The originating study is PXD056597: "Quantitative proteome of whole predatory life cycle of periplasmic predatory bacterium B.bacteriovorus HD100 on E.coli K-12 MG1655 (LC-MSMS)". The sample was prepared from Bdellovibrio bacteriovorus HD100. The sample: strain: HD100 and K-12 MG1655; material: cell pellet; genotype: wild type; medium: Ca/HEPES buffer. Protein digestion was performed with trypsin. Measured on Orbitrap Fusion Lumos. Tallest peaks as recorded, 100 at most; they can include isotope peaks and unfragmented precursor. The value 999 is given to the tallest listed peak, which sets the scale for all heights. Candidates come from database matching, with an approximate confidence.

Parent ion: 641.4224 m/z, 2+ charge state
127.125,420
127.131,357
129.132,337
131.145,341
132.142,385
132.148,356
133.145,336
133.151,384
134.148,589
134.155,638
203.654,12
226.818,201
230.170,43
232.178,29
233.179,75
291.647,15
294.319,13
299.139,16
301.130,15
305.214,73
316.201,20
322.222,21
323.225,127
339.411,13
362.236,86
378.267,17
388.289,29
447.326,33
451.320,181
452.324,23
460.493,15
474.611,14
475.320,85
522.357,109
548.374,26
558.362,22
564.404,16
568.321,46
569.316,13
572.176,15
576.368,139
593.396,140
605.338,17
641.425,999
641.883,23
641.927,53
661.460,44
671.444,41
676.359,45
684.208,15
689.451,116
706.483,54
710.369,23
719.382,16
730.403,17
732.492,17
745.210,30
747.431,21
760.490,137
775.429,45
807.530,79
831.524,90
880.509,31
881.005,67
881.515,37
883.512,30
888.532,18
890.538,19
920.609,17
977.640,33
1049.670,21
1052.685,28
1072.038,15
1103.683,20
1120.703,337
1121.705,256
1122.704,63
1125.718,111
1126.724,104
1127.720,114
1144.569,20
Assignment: (tmtpro)-GITIAAK(tmtpro)
Certainty: very high
Mods: a TMTpro tag on the N-terminus and a TMTpro tag on K7 | Molecular formula: C46[13C]14H106N10[15N]4O15 | Explained intensity: 74% | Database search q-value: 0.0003 | Source protein: Large ribosomal subunit assembly factor BipA (typA, Q6MRF0)
Matched peaks:
641.425	p++
134.155	tag reporter
134.148	tag reporter
127.125	tag reporter
132.142	tag reporter
133.151	tag reporter
127.131	tag reporter
132.148	tag reporter
131.145	tag reporter
129.132	tag reporter
133.145	tag reporter
451.320	y1
593.396	y3
576.368	b3
760.490	b5
689.451	b4
522.357	y2
831.524	b6
362.236	b1
475.320	b2
807.530	y5
305.214	whole tag
706.483	y4
641.927	p++ isotope
661.460	a4
671.444	b4-H2O
447.326	a2
548.374	a3
452.324	y1 isotope
558.362	b3-H2O
732.492	a5
920.609	y6